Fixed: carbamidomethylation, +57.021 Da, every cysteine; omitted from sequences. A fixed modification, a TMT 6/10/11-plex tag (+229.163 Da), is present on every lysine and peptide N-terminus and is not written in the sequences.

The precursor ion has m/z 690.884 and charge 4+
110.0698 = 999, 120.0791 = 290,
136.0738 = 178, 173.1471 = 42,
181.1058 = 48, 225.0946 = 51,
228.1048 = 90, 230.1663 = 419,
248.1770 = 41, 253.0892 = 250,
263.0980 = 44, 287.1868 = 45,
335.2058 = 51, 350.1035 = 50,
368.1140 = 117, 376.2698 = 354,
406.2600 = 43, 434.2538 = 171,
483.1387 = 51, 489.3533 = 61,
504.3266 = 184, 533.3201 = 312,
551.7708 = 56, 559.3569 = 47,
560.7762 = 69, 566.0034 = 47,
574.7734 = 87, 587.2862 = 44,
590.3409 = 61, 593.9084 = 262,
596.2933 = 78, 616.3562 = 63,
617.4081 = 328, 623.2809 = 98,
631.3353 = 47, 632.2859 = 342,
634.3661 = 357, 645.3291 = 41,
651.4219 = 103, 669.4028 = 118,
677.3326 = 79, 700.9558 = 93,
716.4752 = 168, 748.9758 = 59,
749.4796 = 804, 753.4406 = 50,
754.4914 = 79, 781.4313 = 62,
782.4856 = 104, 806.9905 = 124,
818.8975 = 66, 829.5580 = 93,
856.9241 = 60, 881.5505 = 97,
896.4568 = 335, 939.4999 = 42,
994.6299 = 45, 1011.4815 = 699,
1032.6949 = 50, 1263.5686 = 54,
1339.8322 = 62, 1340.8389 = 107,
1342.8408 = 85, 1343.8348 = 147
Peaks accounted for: [(376.2698, "y(1)"), (504.3266, "y(2)"), (617.4081, "y(3)"), (716.4752, "y(4)"), (829.5580, "y(5)"), (593.9084, "y(6) 2+"), (651.4219, "y(7) 2+"), (700.9558, "y(8) 2+"), (749.4796, "y(9) 2+"), (806.9905, "y(10) 2+"), (287.1868, "b(1)"), (434.2538, "b(2)"), (533.3201, "b(3)"), (634.3661, "b(4)"), (781.4313, "b(5)"), (896.4568, "b(6)"), (1011.4815, "b(7)"), (574.7734, "b(8) 2+"), (1263.5686, "b(9)"), (632.2859, "b(9) 2+"), (616.3562, "b(4)-H2O"), (623.2809, "b(9)-H2O 2+"), (406.2600, "a(2)"), (753.4406, "a(5)"), (225.0946, "internal DH-CO"), (253.0892, "internal DH"), (263.0980, "internal FD"), (368.1140, "internal DDH"), (483.1387, "internal DDHD"), (669.4028, "internal PVDK"), (782.4856, "internal PVDKI"), (881.5505, "internal PVDKIV"), (110.0698, "H immonium"), (120.0791, "F immonium"), (230.1663, "tag ion")]
Sequences that fit: {"GFVTFDDHDPVDKIVLQK": 0.99}
Elemental formula: C119[13C]12H205N26[15N]3O35
Intensity explained: 80%
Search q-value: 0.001
Source protein: Heterogeneous nuclear ribonucleoproteins A2/B1 (Hnrnpa2b1, O88569)
Protein positions: 156-173
Organism: Mus musculus
Measured neutral mass: 2759.507 Da
Order not shown by the fragments: none

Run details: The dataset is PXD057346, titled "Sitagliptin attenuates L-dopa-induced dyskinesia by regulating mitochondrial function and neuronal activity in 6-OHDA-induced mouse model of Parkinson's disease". In terms of species, the sample is from Mus musculus. Sample details: run type: fraction series; material: striatum; mixed conditions: vehicle + L-dopa and sitagliptin + L-dopa; fraction: fraction 09. Digestion protease: trypsin. Spectra were acquired by HCD fragmentation; the instrument was Orbitrap Exploris 240.